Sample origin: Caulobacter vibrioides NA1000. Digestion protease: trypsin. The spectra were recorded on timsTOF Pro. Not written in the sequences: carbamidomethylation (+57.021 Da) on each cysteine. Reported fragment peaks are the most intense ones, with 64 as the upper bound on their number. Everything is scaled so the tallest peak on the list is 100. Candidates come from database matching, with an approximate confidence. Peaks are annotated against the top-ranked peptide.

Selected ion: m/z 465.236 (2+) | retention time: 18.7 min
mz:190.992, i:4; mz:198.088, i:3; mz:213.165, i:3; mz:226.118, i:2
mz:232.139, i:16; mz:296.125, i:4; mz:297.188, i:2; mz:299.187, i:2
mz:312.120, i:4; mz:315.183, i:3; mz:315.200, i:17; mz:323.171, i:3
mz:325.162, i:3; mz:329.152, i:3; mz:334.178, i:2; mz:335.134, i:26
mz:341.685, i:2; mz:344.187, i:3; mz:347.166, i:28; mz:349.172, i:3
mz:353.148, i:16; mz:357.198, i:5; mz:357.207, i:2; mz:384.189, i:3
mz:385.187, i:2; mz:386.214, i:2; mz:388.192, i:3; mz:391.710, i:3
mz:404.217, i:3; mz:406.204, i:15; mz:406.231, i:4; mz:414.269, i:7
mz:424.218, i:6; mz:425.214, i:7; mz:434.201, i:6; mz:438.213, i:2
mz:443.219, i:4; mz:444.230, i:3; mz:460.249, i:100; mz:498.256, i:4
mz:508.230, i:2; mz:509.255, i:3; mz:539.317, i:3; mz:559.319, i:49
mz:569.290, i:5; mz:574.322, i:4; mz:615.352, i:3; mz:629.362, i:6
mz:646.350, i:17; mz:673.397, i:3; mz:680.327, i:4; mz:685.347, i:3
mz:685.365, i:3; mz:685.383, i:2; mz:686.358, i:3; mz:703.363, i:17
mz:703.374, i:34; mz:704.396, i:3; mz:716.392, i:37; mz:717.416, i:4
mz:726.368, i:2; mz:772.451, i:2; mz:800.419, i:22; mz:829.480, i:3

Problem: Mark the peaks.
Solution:
mz,ion
232.139,y2
329.152,y3-H2O
347.166,y3
353.148,b4-H2O
391.710,y8-H2O++
443.219,y4-NH3
460.249,y4
559.319,y5
569.290,int(PGSVID)
646.350,y6
680.327,b7-H2O
685.365,y7-H2O
703.374,y7
800.419,y8

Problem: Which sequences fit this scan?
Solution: EPGSVIDGR
Conf.: near certain

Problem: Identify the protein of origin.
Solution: Cytidylate kinase (cmk, B8H6A7), residues 107 to 115.

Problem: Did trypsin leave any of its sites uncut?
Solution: No site was missed.

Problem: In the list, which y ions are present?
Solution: y2, y3, y4, y5, y6, y7 and y8.